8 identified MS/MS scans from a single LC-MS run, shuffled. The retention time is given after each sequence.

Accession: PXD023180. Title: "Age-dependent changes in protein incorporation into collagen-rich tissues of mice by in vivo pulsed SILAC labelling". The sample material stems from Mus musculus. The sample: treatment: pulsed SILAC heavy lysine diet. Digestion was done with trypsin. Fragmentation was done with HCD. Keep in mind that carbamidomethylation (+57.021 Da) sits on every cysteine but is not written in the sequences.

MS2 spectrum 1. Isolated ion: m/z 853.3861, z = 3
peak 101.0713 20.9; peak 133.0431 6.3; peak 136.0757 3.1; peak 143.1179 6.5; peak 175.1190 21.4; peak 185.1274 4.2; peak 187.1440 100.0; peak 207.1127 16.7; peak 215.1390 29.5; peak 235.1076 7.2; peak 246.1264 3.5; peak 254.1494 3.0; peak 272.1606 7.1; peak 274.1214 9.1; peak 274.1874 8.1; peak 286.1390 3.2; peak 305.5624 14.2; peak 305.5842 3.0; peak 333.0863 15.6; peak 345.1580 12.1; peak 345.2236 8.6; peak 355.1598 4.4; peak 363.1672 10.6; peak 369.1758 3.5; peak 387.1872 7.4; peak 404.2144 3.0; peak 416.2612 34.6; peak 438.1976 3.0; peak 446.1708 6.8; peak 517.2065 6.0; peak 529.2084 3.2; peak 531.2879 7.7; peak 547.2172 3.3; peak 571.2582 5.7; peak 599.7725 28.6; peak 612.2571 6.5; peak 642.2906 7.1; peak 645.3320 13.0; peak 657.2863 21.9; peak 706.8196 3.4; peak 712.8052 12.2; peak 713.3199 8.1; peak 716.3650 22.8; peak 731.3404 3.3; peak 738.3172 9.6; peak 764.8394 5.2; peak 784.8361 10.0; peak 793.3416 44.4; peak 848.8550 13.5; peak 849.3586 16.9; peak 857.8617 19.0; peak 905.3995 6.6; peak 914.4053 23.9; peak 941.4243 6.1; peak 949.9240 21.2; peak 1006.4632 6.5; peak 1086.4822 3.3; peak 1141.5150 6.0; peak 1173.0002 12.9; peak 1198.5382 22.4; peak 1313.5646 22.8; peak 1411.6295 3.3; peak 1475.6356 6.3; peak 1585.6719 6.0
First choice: TLGDCLALEGSQN(+0.98)GCQHANDAAVR
Confidence: confident, 99%
Competing matches: none close
Fragment matches: 101.0713 = immonium Q | 133.0431 = immonium C(cam) | 175.1190 = y(1) | 185.1274 = internal LA | 187.1440 = a(2) | 215.1390 = b(2) | 246.1264 = internal CL-CO | 254.1494 = b(3)-H2O | 272.1606 = b(3) | 274.1214 = internal CL | 274.1874 = y(2) | 286.1390 = internal LGD | 333.0863 = internal GDC | 345.1580 = internal CLA | 345.2236 = y(3) | 369.1758 = b(4)-H2O | 387.1872 = b(4) | 416.2612 = y(4) | 446.1708 = internal LGDC | 529.2084 = b(5)-H2O | 531.2879 = y(5) | 547.2172 = b(5) | 571.2582 = y(10)++ | 599.7725 = y(11)++ | 642.2906 = b(6)-H2O | 645.3320 = y(6) | 657.2863 = y(12)++ | 712.8052 = y(13)-NH3++ | 716.3650 = y(7) | 731.3404 = b(7) | 784.8361 = y(15)-NH3++ | 793.3416 = y(15)++ | 848.8550 = y(16)-H2O++ | 849.3586 = y(16)-H2O++ 13C | 857.8617 = y(16)++ | 905.3995 = y(17)-H2O++ | 914.4053 = y(17)++ | 949.9240 = y(18)++ | 1006.4632 = y(19)++ | 1086.4822 = y(20)++ | 1141.5150 = y(10) | 1198.5382 = y(11) | 1313.5646 = y(12) | 1585.6719 = y(15)
Recorded at 40.3 min

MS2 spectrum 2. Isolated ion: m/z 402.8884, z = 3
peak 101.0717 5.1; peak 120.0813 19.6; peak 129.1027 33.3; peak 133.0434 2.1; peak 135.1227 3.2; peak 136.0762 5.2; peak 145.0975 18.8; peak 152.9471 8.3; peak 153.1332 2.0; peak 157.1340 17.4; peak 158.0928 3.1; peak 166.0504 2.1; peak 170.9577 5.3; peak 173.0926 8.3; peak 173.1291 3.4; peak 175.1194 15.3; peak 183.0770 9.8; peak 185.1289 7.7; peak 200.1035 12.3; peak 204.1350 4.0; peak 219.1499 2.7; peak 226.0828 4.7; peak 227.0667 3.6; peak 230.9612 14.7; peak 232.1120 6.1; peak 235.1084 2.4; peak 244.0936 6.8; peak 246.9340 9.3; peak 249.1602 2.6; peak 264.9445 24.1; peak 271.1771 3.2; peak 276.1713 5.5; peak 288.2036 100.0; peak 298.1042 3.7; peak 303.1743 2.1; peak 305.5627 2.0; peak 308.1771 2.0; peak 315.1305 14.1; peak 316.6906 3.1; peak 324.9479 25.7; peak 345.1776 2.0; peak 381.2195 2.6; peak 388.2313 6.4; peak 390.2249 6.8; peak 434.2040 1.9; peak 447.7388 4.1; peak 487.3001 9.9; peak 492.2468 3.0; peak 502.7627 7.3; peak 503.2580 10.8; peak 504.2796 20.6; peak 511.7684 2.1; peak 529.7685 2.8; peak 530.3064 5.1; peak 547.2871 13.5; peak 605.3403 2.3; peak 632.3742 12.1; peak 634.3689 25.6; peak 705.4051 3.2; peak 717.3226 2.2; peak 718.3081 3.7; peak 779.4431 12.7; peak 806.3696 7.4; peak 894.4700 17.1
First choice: IAQDFKTDLR
Confidence: confident, 99%
Competing matches: none close
Fragment matches: 101.0717 = immonium Q | 120.0813 = immonium F | 157.1340 = a(2) | 158.0928 = y(1)-NH3 | 175.1194 = y(1) | 185.1289 = b(2) | 200.1035 = internal AQ | 244.0936 = internal QD | 271.1771 = y(2)-NH3 | 276.1713 = internal FK | 288.2036 = y(2) | 308.1771 = y(5)-NH3++ | 315.1305 = internal AQD | 316.6906 = y(5)++ | 345.1776 = internal KTD | 381.2195 = y(6)-H2O++ | 390.2249 = y(6)++ | 447.7388 = y(7)++ | 492.2468 = internal DFKT | 502.7627 = y(8)-H2O++ | 503.2580 = y(8)-NH3++ | 504.2796 = y(4) | 511.7684 = y(8)++ | 547.2871 = y(9)++ | 632.3742 = y(5) | 779.4431 = y(6) | 894.4700 = y(7)
Recorded at 31.2 min

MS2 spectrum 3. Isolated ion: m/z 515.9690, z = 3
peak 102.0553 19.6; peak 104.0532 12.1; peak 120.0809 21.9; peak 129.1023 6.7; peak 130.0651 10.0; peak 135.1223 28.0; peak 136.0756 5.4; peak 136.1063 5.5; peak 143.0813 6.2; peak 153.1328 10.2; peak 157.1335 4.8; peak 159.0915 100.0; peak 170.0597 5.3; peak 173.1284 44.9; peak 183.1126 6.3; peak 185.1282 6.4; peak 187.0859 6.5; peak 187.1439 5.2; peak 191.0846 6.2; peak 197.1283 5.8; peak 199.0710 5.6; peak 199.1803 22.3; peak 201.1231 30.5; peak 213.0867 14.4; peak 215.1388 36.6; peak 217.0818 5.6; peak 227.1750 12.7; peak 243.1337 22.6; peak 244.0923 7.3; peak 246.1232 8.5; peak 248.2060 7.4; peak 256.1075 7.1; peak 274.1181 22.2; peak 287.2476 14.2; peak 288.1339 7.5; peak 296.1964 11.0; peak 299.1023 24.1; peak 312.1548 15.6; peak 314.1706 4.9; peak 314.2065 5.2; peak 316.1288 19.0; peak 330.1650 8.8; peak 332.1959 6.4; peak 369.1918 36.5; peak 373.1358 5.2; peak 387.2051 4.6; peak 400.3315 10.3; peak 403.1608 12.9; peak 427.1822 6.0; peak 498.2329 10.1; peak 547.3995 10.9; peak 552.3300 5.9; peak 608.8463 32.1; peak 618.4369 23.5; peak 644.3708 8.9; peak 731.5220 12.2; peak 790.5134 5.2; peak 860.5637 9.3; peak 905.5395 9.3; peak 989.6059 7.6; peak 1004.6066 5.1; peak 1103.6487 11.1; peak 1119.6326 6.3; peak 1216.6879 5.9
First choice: IESLNEEIAFLK(+6.02)K(+6.02)
Confidence: confident, 99%
Competing matches: none close
Fragment matches: 102.0553 = immonium E | 120.0809 = immonium F | 135.1223 = y(1)-H2O | 136.1063 = y(1)-NH3 | 153.1328 = y(1) | 215.1388 = a(2) | 243.1337 = b(2) | 287.2476 = y(2) | 312.1548 = b(3)-H2O | 314.1706 = internal EIA | 330.1650 = b(3) | 332.1959 = internal IAF | 373.1358 = internal NEE | 400.3315 = y(3) | 547.3995 = y(4) | 552.3300 = y(9)++ | 618.4369 = y(5) | 731.5220 = y(6) | 860.5637 = y(7) | 989.6059 = y(8) | 1103.6487 = y(9)
Recorded at 47.2 min

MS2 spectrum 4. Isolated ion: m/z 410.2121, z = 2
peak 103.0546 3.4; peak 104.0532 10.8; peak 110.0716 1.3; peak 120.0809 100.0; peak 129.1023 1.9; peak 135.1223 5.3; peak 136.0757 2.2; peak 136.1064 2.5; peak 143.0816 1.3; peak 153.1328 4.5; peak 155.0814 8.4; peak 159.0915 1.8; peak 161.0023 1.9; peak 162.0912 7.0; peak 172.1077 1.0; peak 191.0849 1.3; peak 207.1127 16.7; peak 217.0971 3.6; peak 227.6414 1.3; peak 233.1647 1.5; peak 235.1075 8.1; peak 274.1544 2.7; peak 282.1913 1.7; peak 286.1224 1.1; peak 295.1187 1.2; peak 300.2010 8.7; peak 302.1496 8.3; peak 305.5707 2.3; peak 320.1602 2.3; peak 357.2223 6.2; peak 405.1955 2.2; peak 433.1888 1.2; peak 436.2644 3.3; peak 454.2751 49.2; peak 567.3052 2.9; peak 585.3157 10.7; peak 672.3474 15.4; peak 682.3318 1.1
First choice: FSMPGFK(+6.02)
Confidence: confident, 99%
Competing matches: none close
Fragment matches: 104.0532 = immonium M | 120.0809 = immonium F | 135.1223 = y(1)-H2O | 136.1064 = y(1)-NH3 | 153.1328 = y(1) | 155.0814 = internal PG | 207.1127 = a(2) | 217.0971 = b(2)-H2O | 227.6414 = y(4)++ | 235.1075 = b(2) | 282.1913 = y(2)-H2O | 286.1224 = internal MPG | 300.2010 = y(2) | 302.1496 = internal PGF | 357.2223 = y(3) | 433.1888 = internal MPGF | 436.2644 = y(4)-H2O | 454.2751 = y(4) | 585.3157 = y(5) | 672.3474 = y(6)
Recorded at 43.8 min

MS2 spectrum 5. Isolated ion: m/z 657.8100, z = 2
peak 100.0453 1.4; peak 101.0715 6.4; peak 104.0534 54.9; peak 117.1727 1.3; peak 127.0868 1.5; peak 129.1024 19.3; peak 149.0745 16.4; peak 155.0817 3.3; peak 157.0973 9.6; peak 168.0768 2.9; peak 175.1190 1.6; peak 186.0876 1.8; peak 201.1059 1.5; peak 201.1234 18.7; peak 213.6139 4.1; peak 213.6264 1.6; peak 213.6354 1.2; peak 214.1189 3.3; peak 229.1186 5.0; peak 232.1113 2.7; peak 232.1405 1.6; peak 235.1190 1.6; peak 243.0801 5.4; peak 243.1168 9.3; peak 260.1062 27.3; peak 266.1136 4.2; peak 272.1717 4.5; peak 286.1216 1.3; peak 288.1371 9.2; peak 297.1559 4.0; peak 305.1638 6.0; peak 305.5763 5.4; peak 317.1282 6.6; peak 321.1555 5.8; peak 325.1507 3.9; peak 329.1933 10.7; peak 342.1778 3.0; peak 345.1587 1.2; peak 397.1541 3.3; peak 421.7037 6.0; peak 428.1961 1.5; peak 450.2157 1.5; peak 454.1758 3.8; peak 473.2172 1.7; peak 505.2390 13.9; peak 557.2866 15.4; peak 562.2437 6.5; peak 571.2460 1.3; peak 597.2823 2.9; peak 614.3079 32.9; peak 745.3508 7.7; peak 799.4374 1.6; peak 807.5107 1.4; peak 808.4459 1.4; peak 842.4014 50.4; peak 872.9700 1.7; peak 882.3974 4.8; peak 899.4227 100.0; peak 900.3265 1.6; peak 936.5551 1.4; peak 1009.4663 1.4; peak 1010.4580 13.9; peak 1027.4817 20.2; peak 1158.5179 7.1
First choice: GVMQGPMGPMGPR
Confidence: confident, 99%
Competing matches: none close
Fragment matches: 101.0715 = immonium Q | 104.0534 = immonium M | 127.0868 = internal GP-CO | 129.1024 = a(2) | 155.0817 = internal GP | 157.0973 = b(2) | 175.1190 = y(1) | 186.0876 = internal QG | 232.1113 = internal MQ-CO | 260.1062 = internal MQ | 272.1717 = y(2) | 286.1216 = internal GPM | 288.1371 = b(3) | 317.1282 = internal MQG | 329.1933 = y(3) | 421.7037 = y(8)++ | 450.2157 = y(9)++ | 473.2172 = b(5) | 557.2866 = y(5) | 571.2460 = y(11)-NH3++ | 597.2823 = y(6)-NH3 | 614.3079 = y(6) | 745.3508 = y(7) | 842.4014 = y(8) | 882.3974 = y(9)-NH3 | 899.4227 = y(9) | 1010.4580 = y(10)-NH3 | 1027.4817 = y(10) | 1158.5179 = y(11)
Recorded at 40.1 min

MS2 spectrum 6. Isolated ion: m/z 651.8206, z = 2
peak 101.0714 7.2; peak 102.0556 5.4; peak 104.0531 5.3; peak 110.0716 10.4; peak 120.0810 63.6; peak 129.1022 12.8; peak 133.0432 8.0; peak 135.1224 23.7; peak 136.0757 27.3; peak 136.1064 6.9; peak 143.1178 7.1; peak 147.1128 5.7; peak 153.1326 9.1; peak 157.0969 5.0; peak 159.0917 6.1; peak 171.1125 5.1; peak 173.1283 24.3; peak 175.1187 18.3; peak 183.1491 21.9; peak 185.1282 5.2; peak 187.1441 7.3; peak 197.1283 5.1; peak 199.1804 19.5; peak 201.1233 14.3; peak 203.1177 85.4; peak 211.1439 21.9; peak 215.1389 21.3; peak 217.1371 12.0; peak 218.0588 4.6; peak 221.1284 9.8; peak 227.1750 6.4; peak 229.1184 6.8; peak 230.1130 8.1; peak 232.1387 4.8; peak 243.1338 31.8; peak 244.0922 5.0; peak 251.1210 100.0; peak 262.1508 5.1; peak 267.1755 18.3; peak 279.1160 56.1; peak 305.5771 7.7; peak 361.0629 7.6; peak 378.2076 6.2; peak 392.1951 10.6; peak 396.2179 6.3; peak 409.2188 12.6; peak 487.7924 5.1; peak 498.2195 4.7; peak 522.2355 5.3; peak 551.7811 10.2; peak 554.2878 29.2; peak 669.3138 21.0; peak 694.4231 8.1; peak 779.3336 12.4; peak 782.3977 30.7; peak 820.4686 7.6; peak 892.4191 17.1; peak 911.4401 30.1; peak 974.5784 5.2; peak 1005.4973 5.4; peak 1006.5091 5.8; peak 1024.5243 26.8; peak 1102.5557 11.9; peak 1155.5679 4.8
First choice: FMIELDGTENK(+6.02)
Confidence: confident, 99%
Competing matches: none close
Fragment matches: 102.0556 = immonium E | 104.0531 = immonium M | 120.0810 = immonium F | 135.1224 = y(1)-H2O | 136.1064 = y(1)-NH3 | 153.1326 = y(1) | 201.1233 = internal LD-CO | 215.1389 = internal IE-CO | 229.1184 = internal LD | 243.1338 = internal IE | 244.0922 = internal EN | 251.1210 = a(2) | 267.1755 = y(2) | 279.1160 = b(2) | 378.2076 = y(3)-H2O | 396.2179 = y(3) | 554.2878 = y(5) | 669.3138 = y(6) | 782.3977 = y(7) | 911.4401 = y(8) | 1006.5091 = y(9)-H2O | 1024.5243 = y(9) | 1155.5679 = y(10)
Recorded at 47.8 min

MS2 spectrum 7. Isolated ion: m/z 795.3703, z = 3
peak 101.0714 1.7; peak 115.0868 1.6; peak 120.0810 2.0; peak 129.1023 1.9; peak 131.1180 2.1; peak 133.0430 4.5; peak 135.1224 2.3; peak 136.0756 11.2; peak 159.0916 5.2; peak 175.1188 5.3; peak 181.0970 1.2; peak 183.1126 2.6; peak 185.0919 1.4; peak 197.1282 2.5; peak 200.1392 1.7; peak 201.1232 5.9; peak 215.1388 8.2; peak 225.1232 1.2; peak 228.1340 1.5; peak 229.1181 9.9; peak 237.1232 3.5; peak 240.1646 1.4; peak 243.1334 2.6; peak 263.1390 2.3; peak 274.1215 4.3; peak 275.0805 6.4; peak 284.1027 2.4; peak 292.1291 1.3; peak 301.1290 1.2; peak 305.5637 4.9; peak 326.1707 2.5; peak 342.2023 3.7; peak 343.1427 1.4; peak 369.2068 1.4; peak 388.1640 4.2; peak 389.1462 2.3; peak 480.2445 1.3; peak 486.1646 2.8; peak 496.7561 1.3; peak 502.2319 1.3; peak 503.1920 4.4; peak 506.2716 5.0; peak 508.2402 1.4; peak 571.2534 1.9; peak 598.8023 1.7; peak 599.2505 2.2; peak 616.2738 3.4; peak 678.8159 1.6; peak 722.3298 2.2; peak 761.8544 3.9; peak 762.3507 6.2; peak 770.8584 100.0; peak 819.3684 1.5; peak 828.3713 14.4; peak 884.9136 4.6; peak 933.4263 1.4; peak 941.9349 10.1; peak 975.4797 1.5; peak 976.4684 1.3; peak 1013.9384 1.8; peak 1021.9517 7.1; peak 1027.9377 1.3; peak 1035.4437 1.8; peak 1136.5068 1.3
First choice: LDICNIDPSCGFGSWRPSFR
Confidence: confident, 99%
Competing matches: none close
Fragment matches: 120.0810 = immonium F | 133.0430 = immonium C(cam) | 159.0916 = immonium W | 175.1188 = y(1) | 185.0919 = internal PS | 200.1392 = internal NI-CO | 201.1232 = a(2) | 228.1340 = internal NI | 229.1181 = b(2) | 274.1215 = internal IC | 275.0805 = internal CN | 292.1291 = internal FGS | 326.1707 = internal IDP | 342.2023 = b(3) | 388.1640 = internal ICN | 389.1462 = internal DIC | 496.7561 = y(8)++ | 502.2319 = b(4) | 503.1920 = internal DICN | 506.2716 = y(4) | 598.8023 = y(10)++ | 599.2505 = b(5)-NH3 | 616.2738 = b(5) | 678.8159 = y(11)++ | 722.3298 = y(12)++ | 761.8544 = y(13)-H2O++ | 762.3507 = y(13)-NH3++ | 770.8584 = y(13)++ | 819.3684 = y(14)-H2O++ | 828.3713 = y(14)++ | 884.9136 = y(15)++ | 933.4263 = y(16)-NH3++ | 941.9349 = y(16)++ | 975.4797 = y(8)-NH3 | 1021.9517 = y(17)++
Recorded at 58.0 min

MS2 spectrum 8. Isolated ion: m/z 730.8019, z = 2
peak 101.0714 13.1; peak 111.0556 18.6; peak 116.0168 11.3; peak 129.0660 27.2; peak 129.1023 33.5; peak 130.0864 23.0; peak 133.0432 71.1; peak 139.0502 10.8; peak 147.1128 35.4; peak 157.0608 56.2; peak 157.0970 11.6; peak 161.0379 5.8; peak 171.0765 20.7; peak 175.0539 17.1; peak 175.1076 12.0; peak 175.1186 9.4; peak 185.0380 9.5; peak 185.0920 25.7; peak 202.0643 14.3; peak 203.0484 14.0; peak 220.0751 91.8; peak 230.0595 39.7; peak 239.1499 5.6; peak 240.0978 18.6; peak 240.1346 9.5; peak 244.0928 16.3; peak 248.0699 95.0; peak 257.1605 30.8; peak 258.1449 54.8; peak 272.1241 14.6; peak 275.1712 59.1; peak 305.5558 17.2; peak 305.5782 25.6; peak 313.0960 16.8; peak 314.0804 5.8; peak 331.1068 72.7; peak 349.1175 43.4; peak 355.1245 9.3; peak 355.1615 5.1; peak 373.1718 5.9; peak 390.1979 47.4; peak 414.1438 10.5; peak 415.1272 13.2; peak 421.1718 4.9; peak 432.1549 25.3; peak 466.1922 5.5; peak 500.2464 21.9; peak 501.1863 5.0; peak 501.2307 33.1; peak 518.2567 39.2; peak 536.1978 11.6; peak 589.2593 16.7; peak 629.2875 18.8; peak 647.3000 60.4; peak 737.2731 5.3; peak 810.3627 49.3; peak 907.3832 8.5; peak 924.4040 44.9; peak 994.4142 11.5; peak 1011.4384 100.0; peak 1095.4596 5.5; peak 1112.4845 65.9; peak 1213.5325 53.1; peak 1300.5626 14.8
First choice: CSTTSNYEQDQK
Confidence: confident, 99%
Competing matches: none close
Fragment matches: 101.0714 = immonium Q | 129.1023 = y(1)-H2O | 130.0864 = y(1)-NH3 | 133.0432 = a(1) | 147.1128 = y(1) | 220.0751 = a(2) | 230.0595 = b(2)-H2O | 244.0928 = internal QD | 248.0699 = b(2) | 257.1605 = y(2)-H2O | 258.1449 = y(2)-NH3 | 275.1712 = y(2) | 331.1068 = b(3)-H2O | 349.1175 = b(3) | 373.1718 = y(3)-NH3 | 390.1979 = y(3) | 421.1718 = internal YEQ | 432.1549 = b(4)-H2O | 466.1922 = internal TSNY | 500.2464 = y(4)-H2O | 501.2307 = y(4)-NH3 | 518.2567 = y(4) | 536.1978 = internal YEQD | 629.2875 = y(5)-H2O | 647.3000 = y(5) | 810.3627 = y(6) | 907.3832 = y(7)-NH3 | 924.4040 = y(7) | 994.4142 = y(8)-NH3 | 1011.4384 = y(8) | 1095.4596 = y(9)-NH3 | 1112.4845 = y(9) | 1213.5325 = y(10) | 1300.5626 = y(11)
Recorded at 21.5 min